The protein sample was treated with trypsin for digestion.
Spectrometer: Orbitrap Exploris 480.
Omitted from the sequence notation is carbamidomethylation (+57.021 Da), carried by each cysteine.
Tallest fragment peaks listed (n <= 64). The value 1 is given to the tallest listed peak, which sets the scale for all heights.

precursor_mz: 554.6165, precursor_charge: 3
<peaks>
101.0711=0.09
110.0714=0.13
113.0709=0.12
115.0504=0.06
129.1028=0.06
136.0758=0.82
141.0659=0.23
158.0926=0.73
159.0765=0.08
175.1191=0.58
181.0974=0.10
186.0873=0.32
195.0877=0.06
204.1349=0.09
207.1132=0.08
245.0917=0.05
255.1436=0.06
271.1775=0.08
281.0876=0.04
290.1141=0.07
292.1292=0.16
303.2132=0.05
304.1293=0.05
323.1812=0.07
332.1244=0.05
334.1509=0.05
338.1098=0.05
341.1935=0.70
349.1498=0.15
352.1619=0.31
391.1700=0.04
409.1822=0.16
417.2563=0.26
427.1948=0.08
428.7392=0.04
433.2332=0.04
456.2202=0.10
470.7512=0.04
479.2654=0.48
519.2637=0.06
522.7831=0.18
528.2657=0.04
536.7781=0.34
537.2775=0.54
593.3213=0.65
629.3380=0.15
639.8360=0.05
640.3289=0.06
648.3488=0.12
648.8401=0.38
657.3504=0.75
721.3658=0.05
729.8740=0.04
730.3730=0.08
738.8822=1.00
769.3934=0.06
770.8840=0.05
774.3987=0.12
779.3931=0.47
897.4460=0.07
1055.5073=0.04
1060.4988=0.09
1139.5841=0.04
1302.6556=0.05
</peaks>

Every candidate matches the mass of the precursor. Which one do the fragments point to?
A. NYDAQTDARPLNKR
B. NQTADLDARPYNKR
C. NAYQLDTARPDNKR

(C)
Looking at matched b and y ions, we get 4 for A, 4 for B and 13 for C.

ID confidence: 99%
Fragment ions: immonium Q (101.0711), immonium Y (136.0758), a(2) (158.0926), y(1) (175.1191), b(2) (186.0873), int YQ (292.1292), y(2) (303.2132), b(3)-NH3 (332.1244), b(3) (349.1498), y(3) (417.2563), y(7)²⁺ (428.7392), y(8)-NH3²⁺ (470.7512), y(8)²⁺ (479.2654), y(9)-NH3²⁺ (528.2657), y(9)²⁺ (536.7781), y(10)²⁺ (593.3213), y(5) (629.3380), y(11)-H2O²⁺ (648.3488), y(11)-NH3²⁺ (648.8401), y(11)²⁺ (657.3504), y(12)-H2O²⁺ (729.8740), y(12)-NH3²⁺ (730.3730), y(12)²⁺ (738.8822), y(13)²⁺ (774.3987)